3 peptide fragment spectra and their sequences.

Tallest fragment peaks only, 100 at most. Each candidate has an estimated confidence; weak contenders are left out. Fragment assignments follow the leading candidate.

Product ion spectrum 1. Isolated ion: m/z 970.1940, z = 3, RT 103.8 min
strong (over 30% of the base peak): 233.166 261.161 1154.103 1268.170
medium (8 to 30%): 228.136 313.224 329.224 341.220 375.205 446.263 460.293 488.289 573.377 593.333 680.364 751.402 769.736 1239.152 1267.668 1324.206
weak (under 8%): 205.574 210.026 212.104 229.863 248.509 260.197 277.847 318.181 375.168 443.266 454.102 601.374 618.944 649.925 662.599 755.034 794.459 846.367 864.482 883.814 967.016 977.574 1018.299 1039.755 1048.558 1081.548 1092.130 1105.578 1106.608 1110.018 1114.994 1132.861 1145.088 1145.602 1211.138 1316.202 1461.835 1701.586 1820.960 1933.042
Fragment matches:
212.104,internal PN
228.136,internal LN
233.166,a2
260.197,y2
261.161,b2
318.181,internal FIG
341.220,internal IGGL
375.168,internal PNY
375.205,internal FIGG
446.263,y4
460.293,a5
488.289,b5
573.377,a6
593.333,y5
601.374,b6
680.364,y6
751.402,y7
794.459,b8-18
864.482,y8
967.016,y17^2+
977.574,y9
1048.558,y18^2+
1105.578,y19^2+
1106.608,y10
1145.088,y20-18^2+
1145.602,y20-17^2+
1154.103,y20^2+
1239.152,y22^2+
1267.668,y23^2+
1268.170,y23^2+ isotope
1324.206,y24^2+
1461.835,y13
1933.042,y17
Candidates, best first:
1. IFIGGLPNYLNEDQVKELLASFGELK as its M+1 isotope, probability 99%
Mods: none
Chemical formula: C135H211N31O40
Calculated monoisotopic mass: 2906.5430 Da
Bonds covered: 17 of 25
Measured neutral mass: 2907.560 Da (M+1 peak)

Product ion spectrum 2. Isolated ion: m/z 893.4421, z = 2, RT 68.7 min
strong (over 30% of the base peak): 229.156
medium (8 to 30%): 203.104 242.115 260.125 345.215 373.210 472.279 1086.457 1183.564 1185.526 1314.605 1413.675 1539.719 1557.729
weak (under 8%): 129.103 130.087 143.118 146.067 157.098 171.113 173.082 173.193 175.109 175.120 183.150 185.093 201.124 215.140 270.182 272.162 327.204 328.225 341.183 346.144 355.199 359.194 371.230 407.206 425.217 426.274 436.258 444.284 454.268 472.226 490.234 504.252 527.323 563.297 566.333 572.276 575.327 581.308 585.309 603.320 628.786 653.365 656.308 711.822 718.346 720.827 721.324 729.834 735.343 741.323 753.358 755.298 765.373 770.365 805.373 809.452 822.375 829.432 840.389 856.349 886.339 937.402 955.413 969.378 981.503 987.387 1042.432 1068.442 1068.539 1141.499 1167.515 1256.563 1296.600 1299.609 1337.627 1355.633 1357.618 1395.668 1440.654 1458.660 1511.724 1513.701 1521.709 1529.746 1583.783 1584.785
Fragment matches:
129.103,internal GV-28
143.118,internal GI-28
157.098,internal GV
171.113,internal GI
175.109,a2
185.093,b2-18
201.124,internal TV
203.104,b2
229.156,y2
242.115,b3-18
260.125,b3
270.182,internal GIV
272.162,internal TGI
328.225,y3
345.215,a4
346.144,internal VMD
355.199,b4-18
371.230,internal TGIV
373.210,b4
425.217,internal VSHT
444.284,a5
454.268,b5-18
472.279,b5
566.333,y5
575.327,a6
585.309,b6-18
603.320,b6
653.365,y6
718.346,b7
720.827,b15-18^2+
721.324,b15-18^2+ isotope
729.834,b15^2+
770.365,b16-18^2+
805.373,b8
809.452,y8
981.503,y10
1068.539,y11
1183.564,y12
1296.600,y13-18
1314.605,y13
1357.618,b14
1395.668,y14-18
1413.675,y14
1440.654,b15-18
1458.660,b15
1539.719,b16-18
1557.729,b16
1583.783,y16
1584.785,y16 isotope
Candidates, best first:
1. TTGIVMDSGDGVSHTVPI, probability 99%
Mods: none
Chemical formula: C75H124N20O28S
Calculated monoisotopic mass: 1784.8615 Da
Bonds covered: 13 of 17
Measured neutral mass: 1784.870 Da

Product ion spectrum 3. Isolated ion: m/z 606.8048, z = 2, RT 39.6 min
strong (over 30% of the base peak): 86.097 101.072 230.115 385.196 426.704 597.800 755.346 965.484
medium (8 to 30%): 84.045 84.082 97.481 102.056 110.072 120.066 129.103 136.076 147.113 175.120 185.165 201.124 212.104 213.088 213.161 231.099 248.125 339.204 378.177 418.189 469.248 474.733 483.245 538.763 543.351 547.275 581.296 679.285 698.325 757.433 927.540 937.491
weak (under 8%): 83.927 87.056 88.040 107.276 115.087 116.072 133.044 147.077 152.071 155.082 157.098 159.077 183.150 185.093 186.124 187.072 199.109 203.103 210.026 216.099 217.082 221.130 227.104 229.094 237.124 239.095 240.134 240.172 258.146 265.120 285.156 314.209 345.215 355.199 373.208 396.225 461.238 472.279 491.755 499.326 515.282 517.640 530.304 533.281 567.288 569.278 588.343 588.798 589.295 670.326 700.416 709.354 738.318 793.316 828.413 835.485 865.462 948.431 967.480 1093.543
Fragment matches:
84.045,imm E-18
86.097,imm L/I
87.056,a1
101.072,imm Q
102.056,y1-18
120.066,y1
155.082,internal GP
157.098,internal PS-28
159.077,internal EG-28
185.093,internal PS
187.072,internal EG
217.082,internal SE
229.094,b2
230.115,y2-18
231.099,y2-17
248.125,y2
339.204,internal PLQ
378.177,b7^2+
385.196,b3
396.225,internal GPLQ
418.189,b8-17^2+
426.704,b8^2+
474.733,b9-17^2+
483.245,b9^2+
515.282,y5
538.763,b10-17^2+
547.275,b10^2+
569.278,b5
581.296,internal PSEGPL
597.800,prec-18^2+
670.326,a6
698.325,b6
738.318,b7-17
755.346,b7
828.413,y8
937.491,a9
965.484,b9
967.480,y9-17
1093.543,b10
Candidates, best first:
1. NNRPSEGPLQT, probability 99%
Mods: none
Chemical formula: C49H81N17O19
Calculated monoisotopic mass: 1211.5895 Da
Bonds covered: 8 of 10
Measured neutral mass: 1211.595 Da

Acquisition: Conditions of this sample: organism: Montipora capitata; material: skeletal matrix; treatment: non-bleached. Protease for the digest: trypsin. Measured on Q Exactive (HCD).